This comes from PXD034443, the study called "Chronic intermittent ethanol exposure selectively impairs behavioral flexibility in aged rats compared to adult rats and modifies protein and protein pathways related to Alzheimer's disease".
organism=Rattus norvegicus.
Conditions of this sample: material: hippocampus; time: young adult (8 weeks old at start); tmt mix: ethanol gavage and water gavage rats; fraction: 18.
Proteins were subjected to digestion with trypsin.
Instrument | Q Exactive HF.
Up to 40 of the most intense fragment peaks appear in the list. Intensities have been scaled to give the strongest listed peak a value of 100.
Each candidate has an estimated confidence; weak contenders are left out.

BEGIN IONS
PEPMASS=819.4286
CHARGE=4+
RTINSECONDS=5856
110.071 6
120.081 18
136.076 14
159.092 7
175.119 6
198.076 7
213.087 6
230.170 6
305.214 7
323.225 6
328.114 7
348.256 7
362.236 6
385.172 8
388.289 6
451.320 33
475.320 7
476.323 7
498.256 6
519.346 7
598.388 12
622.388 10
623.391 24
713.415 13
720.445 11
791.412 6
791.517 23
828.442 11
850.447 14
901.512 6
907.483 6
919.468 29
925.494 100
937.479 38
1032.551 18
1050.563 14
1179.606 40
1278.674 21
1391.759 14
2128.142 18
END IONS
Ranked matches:
- [TMTpro]-TISEDSIEVLSTC[Carbamidomethyl]PSEALIPDDFK[TMTpro] (very high, 99%)
Calculated monoisotopic mass: 3273.6823 Da
Bond coverage: 12 of 23
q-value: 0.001
Protein: SMCR8-C9orf72 complex subunit (Smcr8, D3ZJR6)
Taxon: Rattus norvegicus
Precursor neutral mass: 3273.685 Da
Ion assignments: imm(F) = 120.081 | int PD = 213.087 | intact tag = 305.214 | int PDD = 328.114 | int PSEA = 385.172 | y1 = 451.320 | int PSEAL = 498.256 | b2 = 519.346 | y2 = 598.388 | y3 = 713.415 | y4 = 828.442 | b5 = 850.447 | y5-18 = 907.483 | b6-18 = 919.468 | y5 = 925.494 | b6 = 937.479 | b7-18 = 1032.551 | b7 = 1050.563 | b8 = 1179.606 | b9 = 1278.674 | b10 = 1391.759